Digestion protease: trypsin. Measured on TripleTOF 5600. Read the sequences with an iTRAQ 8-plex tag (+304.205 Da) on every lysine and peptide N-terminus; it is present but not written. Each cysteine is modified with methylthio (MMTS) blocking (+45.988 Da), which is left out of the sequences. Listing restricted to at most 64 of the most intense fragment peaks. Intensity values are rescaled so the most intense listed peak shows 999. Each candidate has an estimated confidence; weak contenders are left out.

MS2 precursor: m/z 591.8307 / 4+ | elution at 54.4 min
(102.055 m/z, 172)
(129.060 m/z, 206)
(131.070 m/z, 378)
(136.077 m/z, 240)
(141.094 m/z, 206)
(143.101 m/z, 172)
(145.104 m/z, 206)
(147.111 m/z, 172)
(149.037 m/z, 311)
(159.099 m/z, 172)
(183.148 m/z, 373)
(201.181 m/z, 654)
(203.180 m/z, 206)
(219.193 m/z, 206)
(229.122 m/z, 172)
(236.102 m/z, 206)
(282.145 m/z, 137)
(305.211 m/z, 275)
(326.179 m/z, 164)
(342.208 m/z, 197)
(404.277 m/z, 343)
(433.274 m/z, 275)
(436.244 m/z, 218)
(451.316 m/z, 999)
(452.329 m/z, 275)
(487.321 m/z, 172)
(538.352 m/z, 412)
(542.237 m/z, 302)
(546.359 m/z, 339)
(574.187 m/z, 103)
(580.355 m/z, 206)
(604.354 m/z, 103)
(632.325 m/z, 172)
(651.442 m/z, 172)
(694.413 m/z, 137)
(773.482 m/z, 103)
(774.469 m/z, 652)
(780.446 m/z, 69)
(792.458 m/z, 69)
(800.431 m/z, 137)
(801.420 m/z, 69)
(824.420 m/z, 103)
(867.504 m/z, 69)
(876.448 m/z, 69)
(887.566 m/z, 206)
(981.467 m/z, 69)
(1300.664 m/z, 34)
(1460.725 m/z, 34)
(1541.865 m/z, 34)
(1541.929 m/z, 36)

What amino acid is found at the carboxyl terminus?
Residue: lysine (K).

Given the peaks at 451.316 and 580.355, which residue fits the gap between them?
Between the peaks lies a gap of 129.039, matching glutamate (E), for which the residue mass is 129.043.

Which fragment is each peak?
451.316 -> y1; 774.469 -> b4; 546.359 -> b2; 305.211 -> whole tag; 433.274 -> b1; 580.355 -> y2; 887.566 -> b5; 102.055 -> immonium E; 694.413 -> y3; 1460.725 -> y10-NH3; 1541.865 -> b11

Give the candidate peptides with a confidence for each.
QLLDLPLDTDLENEK, almost certain

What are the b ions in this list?
b1, b2, b4, b5 and b11.

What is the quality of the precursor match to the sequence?
The error is -4.6 ppm, given a calculated m/z of 591.8334.